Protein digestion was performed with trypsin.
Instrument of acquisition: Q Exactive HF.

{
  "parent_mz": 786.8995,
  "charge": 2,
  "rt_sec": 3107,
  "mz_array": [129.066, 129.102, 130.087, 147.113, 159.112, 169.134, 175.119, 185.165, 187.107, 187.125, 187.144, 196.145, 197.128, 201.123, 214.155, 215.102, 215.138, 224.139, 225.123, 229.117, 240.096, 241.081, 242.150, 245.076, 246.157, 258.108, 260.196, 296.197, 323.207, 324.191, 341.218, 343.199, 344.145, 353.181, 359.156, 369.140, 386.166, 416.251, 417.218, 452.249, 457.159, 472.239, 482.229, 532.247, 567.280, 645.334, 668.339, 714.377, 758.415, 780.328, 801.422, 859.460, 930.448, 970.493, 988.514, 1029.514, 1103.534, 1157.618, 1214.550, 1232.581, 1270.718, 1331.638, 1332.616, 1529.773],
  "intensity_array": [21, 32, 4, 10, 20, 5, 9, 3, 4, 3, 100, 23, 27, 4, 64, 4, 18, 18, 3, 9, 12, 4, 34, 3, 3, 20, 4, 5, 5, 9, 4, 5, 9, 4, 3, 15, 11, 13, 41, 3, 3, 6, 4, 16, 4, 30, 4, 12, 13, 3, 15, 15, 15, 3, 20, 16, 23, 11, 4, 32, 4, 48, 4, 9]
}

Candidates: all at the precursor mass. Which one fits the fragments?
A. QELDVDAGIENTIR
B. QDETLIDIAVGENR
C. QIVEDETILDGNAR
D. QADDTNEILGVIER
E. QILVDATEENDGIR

Option C, QIVEDETILDGNAR.

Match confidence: 0.99
Fragment matches:
internal TI-CO: 187.144
a2: 214.155
y12: 1331.638
y4: 417.218
b2: 242.150
y11: 1232.581
y6: 645.334
internal TI-H2O: 197.128
y10: 1103.534
y9: 988.514
internal TI: 215.138
b2-H2O: 224.139
y5: 532.247
y8: 859.460
y7: 758.415
internal VE: 229.117
b3-NH3: 324.191
internal VED: 344.145
y1: 175.119
b3-H2O: 323.207
b3: 341.218
y11-H2O: 1214.550
b5-H2O: 567.280
internal VE-CO: 201.123
internal ED: 245.076
b4-H2O: 452.249
b2-NH3: 225.123
y9-H2O: 970.493
y2: 246.157